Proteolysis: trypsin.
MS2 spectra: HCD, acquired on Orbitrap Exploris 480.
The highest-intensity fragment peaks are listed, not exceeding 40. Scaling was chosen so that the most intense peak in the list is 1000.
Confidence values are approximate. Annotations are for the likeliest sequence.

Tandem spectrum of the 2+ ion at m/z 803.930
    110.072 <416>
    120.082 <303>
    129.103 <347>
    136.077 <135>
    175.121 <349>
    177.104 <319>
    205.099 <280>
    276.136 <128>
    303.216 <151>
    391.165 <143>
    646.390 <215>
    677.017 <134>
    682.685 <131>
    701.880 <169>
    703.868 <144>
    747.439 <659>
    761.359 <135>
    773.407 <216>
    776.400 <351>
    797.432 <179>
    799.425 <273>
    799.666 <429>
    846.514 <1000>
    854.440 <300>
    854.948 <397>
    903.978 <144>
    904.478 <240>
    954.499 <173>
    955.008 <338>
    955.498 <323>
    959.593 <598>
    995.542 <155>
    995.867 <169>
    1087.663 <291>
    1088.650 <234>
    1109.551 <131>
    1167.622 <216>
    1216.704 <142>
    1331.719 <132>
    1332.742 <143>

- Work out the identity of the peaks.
  y1+: 175.12
y2+: 303.22
y5+: 646.39
y6+: 747.44
y7+: 846.51
y8+: 959.59
y9+: 1087.66
y10+: 1216.70
y11+: 1331.72
y12++: 701.88
b2+: 205.10
b3+: 276.14
b4+: 391.17
b7+: 761.36
a2+: 177.10
imm F: 120.08

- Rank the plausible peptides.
    GFADEQIVTTLEKR (confidence 0.99)